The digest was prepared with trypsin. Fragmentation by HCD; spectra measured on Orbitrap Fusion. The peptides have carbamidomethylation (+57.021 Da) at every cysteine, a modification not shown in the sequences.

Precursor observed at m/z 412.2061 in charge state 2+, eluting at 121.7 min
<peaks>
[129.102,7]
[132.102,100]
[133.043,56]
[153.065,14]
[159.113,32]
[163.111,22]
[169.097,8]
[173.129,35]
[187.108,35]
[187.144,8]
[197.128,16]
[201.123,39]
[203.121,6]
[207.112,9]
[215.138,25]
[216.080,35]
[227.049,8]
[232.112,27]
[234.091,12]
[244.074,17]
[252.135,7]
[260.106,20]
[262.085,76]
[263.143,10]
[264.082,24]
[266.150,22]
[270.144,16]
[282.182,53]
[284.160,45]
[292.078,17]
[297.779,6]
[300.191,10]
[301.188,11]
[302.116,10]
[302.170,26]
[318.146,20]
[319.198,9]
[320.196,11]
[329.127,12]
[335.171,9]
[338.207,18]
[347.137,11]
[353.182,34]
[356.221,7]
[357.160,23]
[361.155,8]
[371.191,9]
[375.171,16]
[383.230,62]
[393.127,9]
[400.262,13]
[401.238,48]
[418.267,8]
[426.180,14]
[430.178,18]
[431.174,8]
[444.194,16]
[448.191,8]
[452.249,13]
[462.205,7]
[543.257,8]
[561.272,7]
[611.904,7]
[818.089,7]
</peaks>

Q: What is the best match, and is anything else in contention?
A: VSLTCMI (very likely)

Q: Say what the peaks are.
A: y1 (132.102), b4-H2O (383.230), imm C(cam) (133.043), b3-H2O (282.182), b4 (401.238), int. SLT-H2O (284.160), b2 (187.108), a2 (159.113), int. SLT (302.170), int. LTC-H2O (357.160), int. LTC (375.171), b3 (300.191), y2 (263.143), int. TCM (393.127), b5-H2O (543.257), b2-H2O (169.097), b5 (561.272), int. SLTC (462.205)

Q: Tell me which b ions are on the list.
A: b2, b3, b4 and b5.

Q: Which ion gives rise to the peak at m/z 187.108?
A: The ion observed at m/z 187.108 is b2. It represents the first 2 residues (VS), charge 1+.